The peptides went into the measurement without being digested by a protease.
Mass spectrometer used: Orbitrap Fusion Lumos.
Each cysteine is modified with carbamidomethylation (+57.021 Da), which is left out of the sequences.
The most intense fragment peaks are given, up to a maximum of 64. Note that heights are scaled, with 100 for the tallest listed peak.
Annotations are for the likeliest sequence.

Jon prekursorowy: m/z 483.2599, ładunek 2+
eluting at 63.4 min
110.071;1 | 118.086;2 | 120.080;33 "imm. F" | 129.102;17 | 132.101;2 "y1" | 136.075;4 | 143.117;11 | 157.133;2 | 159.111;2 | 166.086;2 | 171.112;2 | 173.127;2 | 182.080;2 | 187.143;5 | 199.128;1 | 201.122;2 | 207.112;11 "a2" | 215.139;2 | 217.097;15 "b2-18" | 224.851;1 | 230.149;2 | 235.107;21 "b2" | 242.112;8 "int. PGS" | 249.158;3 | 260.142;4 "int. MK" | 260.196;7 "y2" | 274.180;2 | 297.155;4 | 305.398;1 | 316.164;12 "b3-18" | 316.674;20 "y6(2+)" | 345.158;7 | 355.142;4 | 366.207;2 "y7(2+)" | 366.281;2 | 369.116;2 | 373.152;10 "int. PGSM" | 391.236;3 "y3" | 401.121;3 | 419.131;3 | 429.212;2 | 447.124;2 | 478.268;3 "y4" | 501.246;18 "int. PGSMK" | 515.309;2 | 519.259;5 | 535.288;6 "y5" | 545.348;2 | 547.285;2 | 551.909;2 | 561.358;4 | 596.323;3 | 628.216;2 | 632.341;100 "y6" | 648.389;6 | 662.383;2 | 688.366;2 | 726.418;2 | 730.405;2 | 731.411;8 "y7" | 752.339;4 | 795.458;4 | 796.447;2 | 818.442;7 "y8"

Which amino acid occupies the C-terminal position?
L/I, leucine or isoleucine.

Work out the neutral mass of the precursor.
Taking the proton mass 1.00728 off the m/z and then multiplying by 2 gives 964.505 Da.

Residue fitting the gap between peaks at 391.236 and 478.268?
The match is serine (S): gap 87.032, residue mass 87.032.

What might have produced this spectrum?
FSVPGSMKL
Conf.: firm

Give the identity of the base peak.
The ion y6 accounts for m/z 632.341: the last 6 residues (PGSMKL), charge 1+.

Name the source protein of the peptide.
Transformation/transcription domain-associated protein (TRRAP, Q9Y4A5, Homo sapiens), residues 3426 to 3434.

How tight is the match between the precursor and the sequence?
The m/z should be 483.2599 in theory, so the error is +0.1 ppm.